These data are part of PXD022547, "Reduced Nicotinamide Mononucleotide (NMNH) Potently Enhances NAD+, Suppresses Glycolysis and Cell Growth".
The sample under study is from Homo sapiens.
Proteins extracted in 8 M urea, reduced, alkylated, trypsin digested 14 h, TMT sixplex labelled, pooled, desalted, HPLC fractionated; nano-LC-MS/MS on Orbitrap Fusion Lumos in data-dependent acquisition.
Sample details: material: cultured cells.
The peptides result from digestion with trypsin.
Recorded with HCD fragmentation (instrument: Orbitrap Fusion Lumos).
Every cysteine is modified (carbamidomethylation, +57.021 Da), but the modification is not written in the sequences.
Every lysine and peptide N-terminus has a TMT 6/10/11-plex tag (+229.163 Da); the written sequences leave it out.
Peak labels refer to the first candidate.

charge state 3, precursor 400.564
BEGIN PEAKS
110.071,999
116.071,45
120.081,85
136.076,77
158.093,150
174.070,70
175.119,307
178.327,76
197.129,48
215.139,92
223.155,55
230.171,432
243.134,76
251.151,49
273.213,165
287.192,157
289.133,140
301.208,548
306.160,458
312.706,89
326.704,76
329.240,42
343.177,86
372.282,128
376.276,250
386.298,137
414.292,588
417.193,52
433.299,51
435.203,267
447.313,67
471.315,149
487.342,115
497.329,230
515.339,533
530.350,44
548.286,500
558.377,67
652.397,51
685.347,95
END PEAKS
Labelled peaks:
* 175.119 = y1 +R
* 306.160 = y2 +M
* 435.203 = y3 +E
* 548.286 = y4 +L
* 685.347 = y5 +H
* 343.177 = y5^2+
* 301.208 = b1 +A
* 414.292 = b2 +L
* 515.339 = b3 +T
* 652.397 = b4 +H
* 326.704 = b4^2+
* 158.093 = y1-NH3
* 289.133 = y2-NH3
* 417.193 = y3-H2O
* 497.329 = b3-H2O
* 273.213 = a1
* 386.298 = a2
* 487.342 = a3
* 197.129 = int. LT-H2O
* 215.139 = int. LT
* 223.155 = int. HL-CO
* 243.134 = int. LE
* 251.151 = int. HL
* 110.071 = immonium H
* 230.171 = intact tag
Candidate peptides: {"ALTHLEMR": "confident, 99%"}
Elemental formula: C49[13C]4H91N14[15N]O14S
Calculated mass: 1198.6695 Da
Explained intensity: 82%
Backbone bonds with an ion: 7 of 7
Source protein: Metastasis-associated protein MTA2 (MTA2, O94776)
Taxon: Homo sapiens
Observed mass: 1198.670 Da
Order not fixed by the main ion series: none